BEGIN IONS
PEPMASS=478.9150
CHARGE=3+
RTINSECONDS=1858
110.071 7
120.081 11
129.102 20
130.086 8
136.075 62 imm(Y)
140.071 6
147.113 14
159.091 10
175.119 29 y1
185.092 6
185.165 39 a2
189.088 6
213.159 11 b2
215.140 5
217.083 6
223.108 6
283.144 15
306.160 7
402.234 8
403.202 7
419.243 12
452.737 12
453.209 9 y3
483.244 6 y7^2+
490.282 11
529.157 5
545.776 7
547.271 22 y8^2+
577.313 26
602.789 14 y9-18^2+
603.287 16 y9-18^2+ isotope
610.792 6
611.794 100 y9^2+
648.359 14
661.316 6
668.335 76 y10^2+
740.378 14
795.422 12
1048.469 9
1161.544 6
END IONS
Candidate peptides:
1. VLEQLQRDYDR - confident, 99%
Mods: none; Precursor error: -2.2 ppm; Matched intensity: 58%; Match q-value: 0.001; Observed mass: 1433.723 Da; Order not fixed by the main ion series: L5-D8, Y9-D10

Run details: Organisms in this study: Homo sapiens and Mus musculus. Sample conditions: strain: C57BL/6; material: cerebellum; genotype: wild type; extract: whole tissue lysate (8 M urea); method: Orbitrap Exploris 480. Cleaved with trypsin. Fragmentation was done with HCD.